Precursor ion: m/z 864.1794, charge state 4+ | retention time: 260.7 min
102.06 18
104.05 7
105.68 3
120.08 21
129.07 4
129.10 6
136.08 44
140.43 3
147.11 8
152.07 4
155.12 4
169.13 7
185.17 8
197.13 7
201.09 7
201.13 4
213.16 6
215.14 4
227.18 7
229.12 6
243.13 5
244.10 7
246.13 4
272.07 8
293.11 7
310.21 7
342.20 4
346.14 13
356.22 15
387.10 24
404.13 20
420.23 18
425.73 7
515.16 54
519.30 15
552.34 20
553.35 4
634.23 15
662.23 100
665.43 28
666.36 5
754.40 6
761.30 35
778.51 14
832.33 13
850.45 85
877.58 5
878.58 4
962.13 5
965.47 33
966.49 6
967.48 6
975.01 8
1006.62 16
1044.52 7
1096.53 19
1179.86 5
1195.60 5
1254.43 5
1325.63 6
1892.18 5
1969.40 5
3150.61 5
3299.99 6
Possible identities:
* [-17.0265]-QC[+57.0215]DQFVAEYEPVLIEILVEVMDPSFVC[+57.0215]LK - very high, 99%
PTMs: cyclisation to pyroglutamate on the N-terminus, carbamidomethylation on C2 and carbamidomethylation on C27
Chemical formula: C157H241N33O48S3
Calculated mass: 3452.6594 Da
Error: +8.4 ppm
Explained intensity: 84%
Source protein: Prosaposin (PSAP, P07602)
Order not shown by the fragments: Q1-C2, E8-E19, P23-S24, C27-L28
What each peak is: 662.23 b(5); 850.45 y(7); 515.16 b(4); 136.08 immonium Y; 761.30 b(6); 965.47 y(8); 665.43 int. PVLIEI; 387.10 b(3); 120.08 immonium F; 404.13 int. C[+57.0215]DQ; 552.34 int. PVLIE; 1096.53 y(9); 102.06 immonium E; 420.23 y(3); 634.23 a(5); 519.30 y(4); 356.22 int. LIE; 832.33 b(7); 346.14 int. VMD; 272.07 b(2); 147.11 y(1); 185.17 int. VL-28; 104.05 immonium M; 201.09 int. AE; 425.73 y(7)^2; 310.21 int. PVL; 293.11 int. EY; 244.10 int. DQ; 169.13 int. PV-28; 197.13 int. PV; 227.18 int. LI; 129.10 y(1)-18; 229.12 int. VE; 213.16 int. VL; 243.13 int. IE; 1195.60 y(10); 666.36 y(5); 342.20 int. LVE; 215.14 int. IE-28; 201.13 int. VE-28

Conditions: The sample analysed here came from Homo sapiens. Conditions of this sample: material: cell line; strain: OVCA433. The proteins were cleaved with trypsin. The fragmentation method was HCD.